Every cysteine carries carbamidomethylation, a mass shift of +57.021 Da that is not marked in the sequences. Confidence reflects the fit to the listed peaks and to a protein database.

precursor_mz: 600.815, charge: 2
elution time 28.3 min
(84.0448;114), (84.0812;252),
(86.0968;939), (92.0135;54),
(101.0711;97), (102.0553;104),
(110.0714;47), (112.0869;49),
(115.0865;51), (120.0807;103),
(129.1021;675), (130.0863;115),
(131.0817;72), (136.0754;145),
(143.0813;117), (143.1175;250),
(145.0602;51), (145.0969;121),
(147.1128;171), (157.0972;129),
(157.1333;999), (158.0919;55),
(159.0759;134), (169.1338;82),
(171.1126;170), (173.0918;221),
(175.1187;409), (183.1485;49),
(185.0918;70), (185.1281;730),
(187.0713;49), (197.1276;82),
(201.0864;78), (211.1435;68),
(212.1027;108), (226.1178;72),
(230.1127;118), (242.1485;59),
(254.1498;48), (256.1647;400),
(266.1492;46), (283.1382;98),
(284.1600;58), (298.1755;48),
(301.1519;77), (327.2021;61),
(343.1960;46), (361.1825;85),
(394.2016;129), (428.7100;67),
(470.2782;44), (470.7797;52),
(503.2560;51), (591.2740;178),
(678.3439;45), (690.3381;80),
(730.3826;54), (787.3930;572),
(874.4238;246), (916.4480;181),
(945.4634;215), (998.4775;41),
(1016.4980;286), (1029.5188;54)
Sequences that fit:
1) AIAASPVTEADR: 0.99
Mods: none; Molecular formula: C50H85N15O19; Monoisotopic mass: 1199.6146 Da; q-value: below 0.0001; Protein match: Histidinol-phosphatase (PANT1444_LOCUS5905, A0A7S0E9V4); Residues: 20-31; Residues the ladder does not order: A1-I2, T8-E9, A10-D11
Explained peaks:
157.1333,a2
86.0968,immonium L/I
185.1281,b2
787.3930,y7
175.1187,y1
256.1647,b3
1016.4980,y10
874.4238,y8
173.0918,internal EA-28
945.4634,y9
591.2740,y5
159.0759,internal AS
157.0972,internal SP-28
394.2016,y7^2
230.1127,internal AAS
143.0813,internal AA
84.0448,immonium E-18
212.1027,internal AAS-18
102.0553,immonium E
361.1825,y3
169.1338,internal PV-28
197.1276,internal PV
690.3381,y6
201.0864,internal EA
131.0817,internal AS-28
185.0918,internal SP
428.7100,y8-18^2
327.2021,b4
284.1600,internal SPV
158.0919,y1-17
115.0865,internal AA-28
112.0869,immonium R-17
187.0713,internal AD
298.1755,internal PVT
343.1960,internal IAAS
266.1492,internal SPV-18

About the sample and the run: Organism(s): Phaeocystis antarctica. Cleavage enzyme: trypsin. Instrument = Q Exactive.